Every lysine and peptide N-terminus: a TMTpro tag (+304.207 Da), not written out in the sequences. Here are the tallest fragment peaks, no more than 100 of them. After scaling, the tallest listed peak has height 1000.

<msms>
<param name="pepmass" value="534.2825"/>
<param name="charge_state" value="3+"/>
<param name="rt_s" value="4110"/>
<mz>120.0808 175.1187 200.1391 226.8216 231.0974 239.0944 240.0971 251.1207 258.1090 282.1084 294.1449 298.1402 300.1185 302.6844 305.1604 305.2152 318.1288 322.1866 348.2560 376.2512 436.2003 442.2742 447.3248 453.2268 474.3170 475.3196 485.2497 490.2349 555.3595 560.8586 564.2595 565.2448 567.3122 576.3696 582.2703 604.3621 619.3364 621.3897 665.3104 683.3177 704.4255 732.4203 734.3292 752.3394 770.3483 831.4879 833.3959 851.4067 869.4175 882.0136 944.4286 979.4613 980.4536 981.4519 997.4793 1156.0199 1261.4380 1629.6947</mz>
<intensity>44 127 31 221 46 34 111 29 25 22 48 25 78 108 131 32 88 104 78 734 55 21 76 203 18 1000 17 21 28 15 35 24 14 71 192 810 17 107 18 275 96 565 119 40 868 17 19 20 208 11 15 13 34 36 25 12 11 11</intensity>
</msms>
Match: AVEQVSTEMFR, probability 0.99
Molecular formula: C63[13C]7H114N16[15N]2O22S
Calculated mass: 1599.8251 Da
Explained intensity: 87%
Bonds covered: 10 of 10
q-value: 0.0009
Measured neutral mass: 1599.826 Da
Order taken from the database: none
What each peak is: y1 = 175.12 | y2 = 322.19 | y3 = 453.23 | y4 = 582.27 | y5 = 683.32 | y6 = 770.35 | y7 = 869.42 | y8 = 997.48 | b1 = 376.25 | b2 = 475.32 | b3 = 604.36 | b4 = 732.42 | b5 = 831.49 | y2-NH3 = 305.16 | y3-NH3 = 436.20 | y4-H2O = 564.26 | y4-NH3 = 565.24 | y5-H2O = 665.31 | y6-H2O = 752.34 | y7-H2O = 851.41 | y8-H2O = 979.46 | y8-NH3 = 980.45 | y8-H2O(2+) = 490.23 | a1 = 348.26 | a2 = 447.32 | a3 = 576.37 | a4 = 704.43 | int. TE = 231.10 | int. EQ-H2O = 240.10 | int. EQ = 258.11 | int. STE-H2O = 300.12 | int. STE = 318.13 | imm. F = 120.08 | tag ion = 305.22 | y8-NH3 isotope = 981.45

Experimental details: The enzyme used for digestion was trypsin. Instrument used: Orbitrap Fusion Lumos.